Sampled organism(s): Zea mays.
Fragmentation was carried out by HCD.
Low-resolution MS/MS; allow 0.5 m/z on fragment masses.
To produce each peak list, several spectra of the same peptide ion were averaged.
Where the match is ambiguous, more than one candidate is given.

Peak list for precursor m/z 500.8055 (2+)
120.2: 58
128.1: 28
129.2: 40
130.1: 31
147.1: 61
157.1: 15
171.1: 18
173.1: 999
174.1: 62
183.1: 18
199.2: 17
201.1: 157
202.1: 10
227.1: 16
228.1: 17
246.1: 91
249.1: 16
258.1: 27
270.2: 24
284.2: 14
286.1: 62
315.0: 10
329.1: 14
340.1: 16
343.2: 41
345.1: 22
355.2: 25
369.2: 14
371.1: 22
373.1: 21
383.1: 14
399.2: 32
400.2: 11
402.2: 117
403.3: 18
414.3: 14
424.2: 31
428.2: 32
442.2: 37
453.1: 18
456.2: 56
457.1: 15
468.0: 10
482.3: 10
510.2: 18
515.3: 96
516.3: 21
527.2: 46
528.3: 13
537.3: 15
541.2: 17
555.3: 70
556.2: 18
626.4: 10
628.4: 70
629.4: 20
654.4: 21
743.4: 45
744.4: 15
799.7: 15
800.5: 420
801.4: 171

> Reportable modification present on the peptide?
No modification to report.

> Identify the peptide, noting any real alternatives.
SLGDIIGVVK
P(correct): 99%

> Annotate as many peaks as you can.
147.1 = y1, 246.1 = y2, 402.2 = y4, 515.3 = y5, 628.4 = y6, 743.4 = y7, 800.5 = y8, 201.1 = b2, 258.1 = b3, 373.1 = b4, 355.2 = b4-H2O, 173.1 = a2, 403.3 = y4 M+1, 516.3 = y5 M+1, 629.4 = y6 M+1, 744.4 = y7 M+1, 801.4 = y8 M+1